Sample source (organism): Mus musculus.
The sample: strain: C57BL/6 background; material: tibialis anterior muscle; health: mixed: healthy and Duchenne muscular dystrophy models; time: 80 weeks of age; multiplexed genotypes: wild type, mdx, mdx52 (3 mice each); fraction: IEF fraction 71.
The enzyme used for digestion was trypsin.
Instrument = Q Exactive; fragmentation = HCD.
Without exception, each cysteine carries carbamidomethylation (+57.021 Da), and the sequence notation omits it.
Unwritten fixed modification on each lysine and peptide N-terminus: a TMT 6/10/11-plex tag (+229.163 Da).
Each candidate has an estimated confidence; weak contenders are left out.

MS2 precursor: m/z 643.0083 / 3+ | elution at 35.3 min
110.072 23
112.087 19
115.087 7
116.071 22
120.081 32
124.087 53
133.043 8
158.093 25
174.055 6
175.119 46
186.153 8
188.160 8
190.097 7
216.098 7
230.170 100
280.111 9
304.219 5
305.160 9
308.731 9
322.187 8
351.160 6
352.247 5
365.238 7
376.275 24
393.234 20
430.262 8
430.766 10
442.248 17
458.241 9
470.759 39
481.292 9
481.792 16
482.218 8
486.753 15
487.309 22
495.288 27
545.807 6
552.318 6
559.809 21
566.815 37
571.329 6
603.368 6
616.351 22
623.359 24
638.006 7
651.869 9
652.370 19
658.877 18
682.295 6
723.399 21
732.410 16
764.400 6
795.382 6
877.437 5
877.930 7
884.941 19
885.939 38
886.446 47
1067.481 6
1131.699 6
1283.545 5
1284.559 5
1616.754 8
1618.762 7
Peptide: GKSEEE[Methyl]LAECFR [85%]
Modifications: methylation on E6
Formula: C77[13C]8H137N19[15N]2O27S
Intensity explained: 39%
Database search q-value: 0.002
Protein match: Troponin C, skeletal muscle (Tnnc2, P20801)
Location: 90-101
Measured neutral mass: 1926.003 Da
Order taken from the database: G1-E4
Interpreted peaks:
112.087  R-NH3 immonium
120.081  F immonium
133.043  C(cam) immonium
158.093  y1-NH3
175.119  y1
230.170  whole tag
305.160  y2-NH3
322.187  y2
430.766  b4²⁺
482.218  y3
495.288  b5²⁺
566.815  b6²⁺
623.359  b7²⁺
658.877  b8²⁺
682.295  y5
723.399  b9²⁺
795.382  y6
1067.481  y8